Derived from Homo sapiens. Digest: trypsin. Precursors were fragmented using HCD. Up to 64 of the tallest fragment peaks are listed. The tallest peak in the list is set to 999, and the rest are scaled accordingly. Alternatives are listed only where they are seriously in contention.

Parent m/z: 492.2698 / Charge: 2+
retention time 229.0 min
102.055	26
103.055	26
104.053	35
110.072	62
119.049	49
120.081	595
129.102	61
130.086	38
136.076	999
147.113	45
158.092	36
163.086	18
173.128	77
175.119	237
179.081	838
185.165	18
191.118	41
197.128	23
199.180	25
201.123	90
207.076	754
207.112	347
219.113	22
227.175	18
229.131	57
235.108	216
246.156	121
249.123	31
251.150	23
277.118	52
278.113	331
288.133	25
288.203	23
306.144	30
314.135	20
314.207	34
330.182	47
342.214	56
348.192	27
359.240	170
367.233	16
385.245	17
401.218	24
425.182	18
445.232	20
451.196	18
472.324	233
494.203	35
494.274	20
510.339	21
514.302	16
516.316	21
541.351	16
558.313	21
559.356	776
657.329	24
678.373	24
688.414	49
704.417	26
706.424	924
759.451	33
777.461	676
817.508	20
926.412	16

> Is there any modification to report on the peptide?
Yes. Mods: carbamylation on the N-terminus.

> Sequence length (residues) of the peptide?
8 residues long.

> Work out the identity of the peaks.
y1+ at 175.119, y2+ at 246.156, y3+ at 359.240, y4+ at 472.324, y5+ at 559.356, y6+ at 706.424, y7+ at 777.461, b1+ at 207.076, b2+ at 278.113, b3+ at 425.182, y1-NH3+ at 158.092, y2-NH3+ at 229.131, y3-NH3+ at 342.214, y5-H2O+ at 541.351, y6-H2O+ at 688.414, y7-H2O+ at 759.451, b4-H2O+ at 494.203, a1+ at 179.081, internal SL-CO at 173.128, internal AF-CO at 191.118, internal LL-CO at 199.180, internal SL at 201.123, internal FS-CO at 207.112, internal AF at 219.113, internal LL at 227.175, internal FS at 235.108, internal AFS-H2O at 288.133, internal AFS at 306.144, internal SLL at 314.207, internal FSL-H2O at 330.182, internal FSL at 348.192, internal SLLA at 385.245, imm F at 120.081, imm Y at 136.076

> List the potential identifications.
{"[Carbamyl]-YAFSLLAR": "99%"}

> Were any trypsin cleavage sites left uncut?
No.

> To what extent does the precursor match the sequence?
Computed m/z 492.2691, giving +1.5 ppm error.